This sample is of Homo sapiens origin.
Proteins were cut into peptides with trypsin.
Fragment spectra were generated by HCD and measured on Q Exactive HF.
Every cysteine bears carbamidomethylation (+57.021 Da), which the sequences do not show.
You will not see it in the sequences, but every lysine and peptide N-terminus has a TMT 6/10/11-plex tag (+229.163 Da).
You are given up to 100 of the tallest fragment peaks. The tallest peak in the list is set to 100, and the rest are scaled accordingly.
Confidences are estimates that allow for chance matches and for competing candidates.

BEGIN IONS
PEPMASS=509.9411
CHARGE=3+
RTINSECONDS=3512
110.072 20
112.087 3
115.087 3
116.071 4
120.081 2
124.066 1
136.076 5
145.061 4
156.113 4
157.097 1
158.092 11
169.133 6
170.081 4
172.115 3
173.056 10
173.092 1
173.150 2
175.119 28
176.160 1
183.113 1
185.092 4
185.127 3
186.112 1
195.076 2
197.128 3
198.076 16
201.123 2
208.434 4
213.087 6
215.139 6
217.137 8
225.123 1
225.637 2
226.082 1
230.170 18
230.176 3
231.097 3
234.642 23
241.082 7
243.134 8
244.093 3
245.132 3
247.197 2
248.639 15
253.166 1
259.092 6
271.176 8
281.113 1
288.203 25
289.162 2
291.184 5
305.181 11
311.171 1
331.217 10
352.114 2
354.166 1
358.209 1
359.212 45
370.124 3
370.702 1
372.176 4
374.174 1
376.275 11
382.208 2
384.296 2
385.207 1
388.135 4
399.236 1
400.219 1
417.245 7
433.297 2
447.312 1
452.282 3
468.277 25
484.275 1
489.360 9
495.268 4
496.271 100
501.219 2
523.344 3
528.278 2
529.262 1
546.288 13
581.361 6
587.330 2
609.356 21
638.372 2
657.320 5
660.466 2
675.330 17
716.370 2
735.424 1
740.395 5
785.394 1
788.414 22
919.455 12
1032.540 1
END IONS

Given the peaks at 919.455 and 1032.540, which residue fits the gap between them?
That is a gap of 113.085, so it matches leucine or isoleucine (L/I) (residue mass 113.084).

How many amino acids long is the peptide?
A total of 10 residues.

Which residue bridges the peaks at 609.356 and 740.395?
Delta = 131.039; match: methionine (M) (residue mass 131.040).

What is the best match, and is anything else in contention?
{"EHLMLEEELR": "99%"}

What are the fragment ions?
y1 +R	175.12
y2 +L	288.20
y3 +E	417.25
y4 +E	546.29
y5 +E	675.33
y6 +L	788.41
y7 +M	919.46
y8 +L	1032.54
b1 +E	359.21
b2 +H	496.27
b2++	248.64
b3 +L	609.36
b3++	305.18
b4 +M	740.40
b4++	370.70
y1-NH3	158.09
y2-NH3	271.18
y3-H2O	399.24
y3-NH3	400.22
y4-H2O	528.28
y4-NH3	529.26
y5-H2O	657.32
a1	331.22
a2	468.28
a3	581.36
int LE-CO	215.14
int LM-CO	217.14
int LE-H2O	225.12
int EE-CO	231.10
int EE-H2O	241.08
int LE	243.13
int LM	245.13
int EE	259.09
int LEE-H2O	354.17
int EEE-H2O	370.12
int LEE	372.18
int MLE	374.17
int EEE	388.14
int LEEE	501.22
imm H	110.07
imm R-NH3	112.09
tag ion	230.17